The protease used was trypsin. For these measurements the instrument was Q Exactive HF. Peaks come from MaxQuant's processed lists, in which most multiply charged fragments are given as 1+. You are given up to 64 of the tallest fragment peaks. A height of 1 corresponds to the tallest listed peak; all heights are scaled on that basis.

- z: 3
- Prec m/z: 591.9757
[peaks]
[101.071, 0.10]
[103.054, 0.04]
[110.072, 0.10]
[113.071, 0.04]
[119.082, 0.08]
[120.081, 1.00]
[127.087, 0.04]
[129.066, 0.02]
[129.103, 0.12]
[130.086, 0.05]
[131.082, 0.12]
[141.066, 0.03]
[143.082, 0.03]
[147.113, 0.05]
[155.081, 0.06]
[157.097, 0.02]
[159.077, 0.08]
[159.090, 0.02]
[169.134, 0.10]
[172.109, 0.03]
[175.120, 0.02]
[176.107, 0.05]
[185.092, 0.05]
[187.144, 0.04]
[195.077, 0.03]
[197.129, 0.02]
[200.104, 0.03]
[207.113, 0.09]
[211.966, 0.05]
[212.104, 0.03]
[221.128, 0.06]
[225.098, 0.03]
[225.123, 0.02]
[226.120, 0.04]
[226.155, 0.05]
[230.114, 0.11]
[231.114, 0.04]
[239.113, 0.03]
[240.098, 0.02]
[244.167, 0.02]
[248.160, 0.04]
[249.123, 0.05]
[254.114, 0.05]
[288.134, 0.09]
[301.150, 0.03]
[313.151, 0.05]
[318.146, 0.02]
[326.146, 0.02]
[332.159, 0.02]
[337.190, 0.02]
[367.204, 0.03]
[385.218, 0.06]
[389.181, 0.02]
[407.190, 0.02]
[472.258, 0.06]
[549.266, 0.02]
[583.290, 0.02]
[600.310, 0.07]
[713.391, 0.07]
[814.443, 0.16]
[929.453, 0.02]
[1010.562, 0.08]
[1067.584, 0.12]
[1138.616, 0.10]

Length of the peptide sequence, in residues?
Peptide length = 17 residues.

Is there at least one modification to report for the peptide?
No, there is none to report.

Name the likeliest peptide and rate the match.
ASFTTQAGPVTIQSHTK
Confidence: very strong

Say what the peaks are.
101.071,imm. Q
110.072,imm. H
120.081,imm. F
127.087,int. GP-CO
129.066,int. AG
129.103,y1-H2O+
130.086,y1-NH3+
131.082,a2+
141.066,b2-H2O+
147.113,y1+
155.081,int. GP
159.077,b2+
169.134,int. PV-CO
172.109,int. QA-CO
197.129,int. PV
200.104,int. QA
212.104,int. TQ-H2O
221.128,int. FT-CO
225.098,int. SH
226.120,int. AGP
230.114,int. TQ
231.114,int. FT-H2O
239.113,int. HT
248.160,y2+
249.123,int. FT
288.134,b3-H2O+
301.150,int. TQA
326.146,int. SHT
367.204,y3-H2O+
385.218,y3+
389.181,b4-H2O+
407.190,b4+
583.290,y5-NH3+
600.310,y5+
713.391,y6+
814.443,y7+
1010.562,y9+
1067.584,y10+
1138.616,y11+

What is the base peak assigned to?
The identity of the m/z 120.081 peak is imm. F: the immonium ion of phenylalanine.

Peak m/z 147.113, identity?
Identity of m/z 147.113: y1+ - the last residue (K), charge 1+.